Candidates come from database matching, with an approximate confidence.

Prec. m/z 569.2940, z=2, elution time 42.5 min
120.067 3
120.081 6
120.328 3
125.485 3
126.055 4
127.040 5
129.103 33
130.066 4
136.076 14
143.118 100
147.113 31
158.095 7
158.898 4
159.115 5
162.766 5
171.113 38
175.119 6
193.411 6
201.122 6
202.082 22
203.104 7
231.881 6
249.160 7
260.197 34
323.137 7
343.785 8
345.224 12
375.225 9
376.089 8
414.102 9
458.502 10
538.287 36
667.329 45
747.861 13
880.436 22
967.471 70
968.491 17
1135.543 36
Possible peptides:
#1 GISNVEYDLK - 99%
Mods: none
Chemical formula: C50H80N12O18
Calculated mass: 1136.5714 Da
Precursor mass error: +1.8 ppm
Cleavages seen: 7 of 9
From protein: Copper-transporting ATPase (PF3D7_0904900, Q8I3A0)
Residues: 508-517
Protein's organism: Plasmodium falciparum
Precursor neutral mass: 1136.573 Da
Residues whose order the peaks leave open: G1-I2, N4-V5
Assignments:
y1-H2O: 129.10
immonium Y: 136.08
a2: 143.12
y1: 147.11
b2: 171.11
int(IS): 201.12
int(SN): 202.08
y2: 260.20
y3: 375.23
y4: 538.29
y5: 667.33
y7: 880.44
y8: 967.47

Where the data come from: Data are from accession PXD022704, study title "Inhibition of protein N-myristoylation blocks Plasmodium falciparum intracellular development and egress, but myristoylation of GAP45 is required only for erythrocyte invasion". Sample: Plasmodium falciparum 3D7. The study tests how inhibiting N-myristoyltransferase with IMP-1002 during schizogony affects protein myristoylation in synchronized blood-stage Plasmodium falciparum. Parasites were metabolically labelled with the myristic acid analogue YnMyr for 11 hours (34 to 45 hours post-invasion) in the presence of IMP-1002 or DMSO. Labelled proteins were click-tagged, enriched on neutravidin and quantified label-free, with 3 biological replicates each injected 3 times. Recorded for this sample: strain: 3D7; material: schizont-stage parasites (saponin-lysed infected erythrocytes); treatment: vehicle (DMSO); time: 11 hours labelling, 34 to 45 hours post-invasion; medium: RPMI 1640 with Albumax II; extract: YnMyr-labelled proteins, neutravidin enriched. Digestion enzyme: trypsin. MS instrument: Q Exactive.